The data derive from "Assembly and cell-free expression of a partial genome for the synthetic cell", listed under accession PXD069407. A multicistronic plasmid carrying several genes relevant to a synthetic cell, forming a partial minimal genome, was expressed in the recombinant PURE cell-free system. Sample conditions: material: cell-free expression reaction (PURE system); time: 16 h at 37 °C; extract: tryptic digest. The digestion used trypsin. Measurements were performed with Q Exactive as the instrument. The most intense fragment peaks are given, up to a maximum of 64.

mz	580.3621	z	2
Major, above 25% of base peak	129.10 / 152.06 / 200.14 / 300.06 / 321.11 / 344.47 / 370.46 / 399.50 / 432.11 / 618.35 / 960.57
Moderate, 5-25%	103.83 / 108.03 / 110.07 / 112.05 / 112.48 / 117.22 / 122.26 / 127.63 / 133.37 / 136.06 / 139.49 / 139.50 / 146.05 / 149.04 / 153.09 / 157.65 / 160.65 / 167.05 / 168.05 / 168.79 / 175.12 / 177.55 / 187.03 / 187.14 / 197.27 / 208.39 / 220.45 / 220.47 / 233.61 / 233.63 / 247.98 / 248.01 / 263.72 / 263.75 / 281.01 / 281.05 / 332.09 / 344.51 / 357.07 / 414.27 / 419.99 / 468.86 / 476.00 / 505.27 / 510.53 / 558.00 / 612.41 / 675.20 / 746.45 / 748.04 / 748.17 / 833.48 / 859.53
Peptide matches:
  AKTIKITQTR - 0.90
Modifications: none
Monoisotopic mass: 1158.7085 Da
Explained intensity: 13%
Cleavages seen: 6 of 9
Protein match: Large ribosomal subunit protein uL30 (rpmD, P0AG53)
Protein positions: 2-11
Neutral mass: 1158.710 Da
Order taken from the database: A1-K2, T7-T9
Annotated peaks:
* 175.12 = y1+
* 200.14 = b2+
* 414.27 = b4+
* 505.27 = y4+
* 618.35 = y5+
* 746.45 = y6+
* 859.53 = y7+
* 960.57 = y8+